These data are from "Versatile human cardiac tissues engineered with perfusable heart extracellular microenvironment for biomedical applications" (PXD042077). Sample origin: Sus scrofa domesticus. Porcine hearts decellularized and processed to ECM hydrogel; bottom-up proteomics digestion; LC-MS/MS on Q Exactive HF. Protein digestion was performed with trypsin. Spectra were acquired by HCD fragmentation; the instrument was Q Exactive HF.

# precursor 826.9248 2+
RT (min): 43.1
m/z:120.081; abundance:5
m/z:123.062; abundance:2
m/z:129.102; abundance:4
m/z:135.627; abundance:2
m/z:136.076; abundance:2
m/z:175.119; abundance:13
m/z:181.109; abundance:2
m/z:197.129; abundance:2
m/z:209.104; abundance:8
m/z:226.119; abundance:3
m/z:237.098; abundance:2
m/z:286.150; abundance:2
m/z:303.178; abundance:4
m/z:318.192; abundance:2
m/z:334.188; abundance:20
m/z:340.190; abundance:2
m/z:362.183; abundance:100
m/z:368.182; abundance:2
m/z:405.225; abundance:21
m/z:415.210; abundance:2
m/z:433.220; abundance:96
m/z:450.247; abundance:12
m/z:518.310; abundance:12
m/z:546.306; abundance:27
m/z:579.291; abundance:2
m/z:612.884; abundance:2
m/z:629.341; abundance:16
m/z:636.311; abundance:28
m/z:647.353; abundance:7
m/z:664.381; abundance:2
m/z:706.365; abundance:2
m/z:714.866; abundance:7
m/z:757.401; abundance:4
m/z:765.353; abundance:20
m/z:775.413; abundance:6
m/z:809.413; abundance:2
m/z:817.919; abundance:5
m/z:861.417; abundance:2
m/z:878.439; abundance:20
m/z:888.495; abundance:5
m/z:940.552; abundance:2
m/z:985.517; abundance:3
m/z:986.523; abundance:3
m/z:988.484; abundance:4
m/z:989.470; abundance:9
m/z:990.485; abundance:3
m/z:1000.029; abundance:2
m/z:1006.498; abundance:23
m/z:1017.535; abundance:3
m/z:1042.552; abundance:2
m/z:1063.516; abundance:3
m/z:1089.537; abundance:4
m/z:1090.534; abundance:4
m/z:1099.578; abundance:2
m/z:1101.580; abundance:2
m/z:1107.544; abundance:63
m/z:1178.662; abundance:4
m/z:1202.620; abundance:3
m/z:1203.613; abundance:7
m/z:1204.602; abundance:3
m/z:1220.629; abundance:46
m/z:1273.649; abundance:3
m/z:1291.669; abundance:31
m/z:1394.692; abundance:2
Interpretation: (pyro)-QLHALTQLEGEFQR (99%)
Modifications: cyclisation to pyroglutamate on the N-terminus
Formula: C73H113N21O23
Theoretical neutral mass: 1651.8318 Da
Bonds covered: 12 of 13
From protein: Extracellular matrix protein 1 (ECM1, A0A0B8RTR5)
Residues: 335-348
Order not fixed by the main ion series: Q1-L2
Explained peaks:
m/z 120.081: imm(F)
m/z 175.119: y1
m/z 181.109: internal HA-CO
m/z 197.129: a2
m/z 209.104: internal HA
m/z 286.150: y2-NH3
m/z 303.178: y2
m/z 334.188: a3
m/z 362.183: b3
m/z 405.225: a4
m/z 415.210: b4-H2O
m/z 433.220: b4
m/z 450.247: y3
m/z 518.310: a5
m/z 546.306: b5
m/z 579.291: y4
m/z 629.341: b6-H2O
m/z 636.311: y5
m/z 647.353: b6
m/z 714.866: y12++
m/z 757.401: b7-H2O
m/z 765.353: y6
m/z 775.413: b7
m/z 817.919: p-H2O++
m/z 861.417: y7-NH3
m/z 878.439: y7
m/z 888.495: b8
m/z 988.484: y8-H2O
m/z 989.470: y8-NH3
m/z 1006.498: y8
m/z 1017.535: b9
m/z 1089.537: y9-H2O
m/z 1090.534: y9-H2O isotope
m/z 1107.544: y9
m/z 1202.620: y10-H2O
m/z 1203.613: b11
m/z 1220.629: y10
m/z 1273.649: y11-H2O
m/z 1291.669: y11